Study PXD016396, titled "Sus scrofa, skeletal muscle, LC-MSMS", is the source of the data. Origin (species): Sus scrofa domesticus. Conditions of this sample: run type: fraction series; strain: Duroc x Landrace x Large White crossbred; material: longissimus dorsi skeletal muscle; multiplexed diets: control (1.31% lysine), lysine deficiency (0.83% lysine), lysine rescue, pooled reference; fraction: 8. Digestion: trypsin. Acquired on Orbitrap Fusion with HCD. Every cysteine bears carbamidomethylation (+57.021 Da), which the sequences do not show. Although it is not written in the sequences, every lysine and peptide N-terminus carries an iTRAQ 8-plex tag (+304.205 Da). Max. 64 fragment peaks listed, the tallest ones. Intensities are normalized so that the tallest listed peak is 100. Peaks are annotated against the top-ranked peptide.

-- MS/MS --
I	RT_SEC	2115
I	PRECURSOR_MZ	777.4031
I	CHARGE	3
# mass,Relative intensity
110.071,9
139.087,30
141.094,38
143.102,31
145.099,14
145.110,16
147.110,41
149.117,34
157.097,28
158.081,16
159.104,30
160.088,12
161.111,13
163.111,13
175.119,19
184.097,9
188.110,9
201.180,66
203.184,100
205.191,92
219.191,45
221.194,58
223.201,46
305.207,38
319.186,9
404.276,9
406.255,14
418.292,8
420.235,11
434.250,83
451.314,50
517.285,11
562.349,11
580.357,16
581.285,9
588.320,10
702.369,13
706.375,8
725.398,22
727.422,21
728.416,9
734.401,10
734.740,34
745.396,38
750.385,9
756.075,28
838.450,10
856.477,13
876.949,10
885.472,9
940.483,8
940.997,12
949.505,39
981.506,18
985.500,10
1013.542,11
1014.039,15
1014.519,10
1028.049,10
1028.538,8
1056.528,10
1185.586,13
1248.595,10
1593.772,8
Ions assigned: 451.31 [y1 +K] | 580.36 [y2 +E] | 727.42 [y3 +F] | 985.50 [y5 +EE] | 434.25 [b1 +E] | 581.29 [b2 +M(ox)] | 562.35 [y2-H2O] | 838.45 [y4-H2O] | 517.29 [b2-CH4SO] | 588.32 [b3-CH4SO] | 702.37 [b4-CH4SO] | 406.26 [a1] | 756.08 [parent-CH4SO+++]
Proposed peptide: EM(ox)ANM(ox)KEEFEK
Estimated probability: 99%
Next best: n/a
Modifications: oxidation on M2 and oxidation on M5 | Chemical formula: C79[13C]21H164N23[15N]3O32S2 | Calculated mass: 2329.2062 Da | Precursor mass error: -8.0 ppm | Matched intensity: 20% | Stretches of unproven order: A3-K6